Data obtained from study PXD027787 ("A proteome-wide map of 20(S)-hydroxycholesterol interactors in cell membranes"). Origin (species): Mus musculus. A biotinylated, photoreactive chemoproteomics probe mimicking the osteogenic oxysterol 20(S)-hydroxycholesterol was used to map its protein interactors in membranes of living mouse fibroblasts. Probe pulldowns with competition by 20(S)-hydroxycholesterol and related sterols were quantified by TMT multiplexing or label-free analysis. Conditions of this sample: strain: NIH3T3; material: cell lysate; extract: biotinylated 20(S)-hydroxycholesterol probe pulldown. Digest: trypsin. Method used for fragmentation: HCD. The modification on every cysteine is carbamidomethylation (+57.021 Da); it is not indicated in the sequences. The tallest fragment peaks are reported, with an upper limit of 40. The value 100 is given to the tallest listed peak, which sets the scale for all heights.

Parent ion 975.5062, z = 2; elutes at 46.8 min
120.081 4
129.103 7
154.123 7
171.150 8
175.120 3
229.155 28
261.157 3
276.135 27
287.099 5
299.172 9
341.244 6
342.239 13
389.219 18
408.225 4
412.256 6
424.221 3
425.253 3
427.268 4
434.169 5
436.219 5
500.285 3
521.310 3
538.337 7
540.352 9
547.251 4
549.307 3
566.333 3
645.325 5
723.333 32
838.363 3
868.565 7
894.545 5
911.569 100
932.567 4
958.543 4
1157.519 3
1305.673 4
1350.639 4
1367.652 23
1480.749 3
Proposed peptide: [Carbamyl]-KQGLLPLTFADPSDYNK (20%); alternatively K[Carbamyl]QGLLPLTFADPSDYNK (10%)
The peaks do not settle the modification site.
Peaks accounted for, taking the likeliest candidate: F immonium at 120.081; y1-H2O at 129.103; y2 at 261.157; int(QGL) at 299.172; int(QGLL) at 412.256; y3 at 424.221; b9++ at 521.310; b5-NH3 at 566.333; int(PLTFAD) at 645.325; y6 at 723.333; y7 at 838.363; b8 at 894.545; y10 at 1157.519; y12 at 1367.652; y13 at 1480.749